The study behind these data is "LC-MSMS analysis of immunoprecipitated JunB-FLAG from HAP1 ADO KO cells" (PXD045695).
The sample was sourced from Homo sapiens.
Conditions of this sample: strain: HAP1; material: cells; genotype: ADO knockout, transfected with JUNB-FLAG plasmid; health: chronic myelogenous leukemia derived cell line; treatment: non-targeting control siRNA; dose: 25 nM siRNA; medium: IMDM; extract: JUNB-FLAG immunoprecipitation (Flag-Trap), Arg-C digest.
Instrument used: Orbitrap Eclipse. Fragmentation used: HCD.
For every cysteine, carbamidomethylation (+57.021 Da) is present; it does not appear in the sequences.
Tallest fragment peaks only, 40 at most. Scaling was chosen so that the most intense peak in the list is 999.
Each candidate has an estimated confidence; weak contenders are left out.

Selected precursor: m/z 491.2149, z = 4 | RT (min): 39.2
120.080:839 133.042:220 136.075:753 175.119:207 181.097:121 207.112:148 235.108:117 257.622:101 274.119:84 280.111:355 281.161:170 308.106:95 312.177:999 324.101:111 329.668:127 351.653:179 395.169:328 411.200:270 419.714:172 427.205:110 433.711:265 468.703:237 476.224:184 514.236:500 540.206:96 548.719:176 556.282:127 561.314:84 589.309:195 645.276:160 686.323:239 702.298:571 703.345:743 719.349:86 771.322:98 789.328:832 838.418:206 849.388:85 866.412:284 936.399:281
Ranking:
- FGRDLNYCFSGMSDHR (99%)
PTMs: only the fixed ones
Molecular formula: C83H120N26O26S2
Error: -0.2 ppm
Observed mass: 1960.830 Da
Matched peaks: 120.080 = F immonium, 133.042 = C(cam) immonium, 136.075 = Y immonium, 175.119 = y1, 207.112 = internal FS-CO, 235.108 = internal FS, 257.622 = y4 2+, 280.111 = internal CF-CO, 308.106 = internal CF, 312.177 = y2, 324.101 = internal YC, 351.653 = y6 2+, 395.169 = y7 2+, 427.205 = y3, 433.711 = b7 2+, 468.703 = y8 2+, 476.224 = b4, 514.236 = y4, 540.206 = y9-NH3 2+, 548.719 = y9 2+, 561.314 = a5, 589.309 = b5, 645.276 = y5, 686.323 = b6-NH3, 702.298 = y6, 703.345 = b6, 771.322 = y7-H2O, 789.328 = y7, 838.418 = a7, 849.388 = b7-NH3, 866.412 = b7, 936.399 = y8